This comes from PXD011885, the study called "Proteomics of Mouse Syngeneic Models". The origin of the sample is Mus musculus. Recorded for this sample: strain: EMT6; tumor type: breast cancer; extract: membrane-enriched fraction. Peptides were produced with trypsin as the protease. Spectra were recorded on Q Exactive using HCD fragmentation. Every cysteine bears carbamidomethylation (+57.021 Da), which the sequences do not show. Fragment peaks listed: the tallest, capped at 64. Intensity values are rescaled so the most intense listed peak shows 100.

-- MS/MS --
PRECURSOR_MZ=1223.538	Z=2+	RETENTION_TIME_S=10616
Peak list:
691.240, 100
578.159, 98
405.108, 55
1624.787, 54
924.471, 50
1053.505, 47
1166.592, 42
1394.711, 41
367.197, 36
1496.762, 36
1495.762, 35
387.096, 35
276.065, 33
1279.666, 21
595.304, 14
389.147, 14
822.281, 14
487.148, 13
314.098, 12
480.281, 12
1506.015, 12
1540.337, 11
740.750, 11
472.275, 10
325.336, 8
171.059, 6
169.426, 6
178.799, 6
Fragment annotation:
367.197 y3 +GYK
480.281 y4 +L
595.304 y5 +D
924.471 y8 +SLE
1053.505 y9 +E
1166.592 y10 +L
1279.666 y11 +I
1394.711 y12 +D
1495.762 y13 +T
1624.787 y14 +E
578.159 b4
691.240 b5 +L
822.281 b6 +M
276.065 int CD
387.096 int ECD-H2O
389.147 int CDL
405.108 int ECD
1496.762 y13 isotope
Matches: {"(ac)-MECDLMETDILESLEDLGYK": "99%"}
Modified residues: acetylation on the N-terminus
Chemical formula: C103H164N22O40S3
Calculated mass: 2445.0637 Da
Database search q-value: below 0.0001
Protein: Protein FAM98A (Fam98a, Q3TJZ6)
Protein's organism: Mus musculus
Observed mass: 2445.061 Da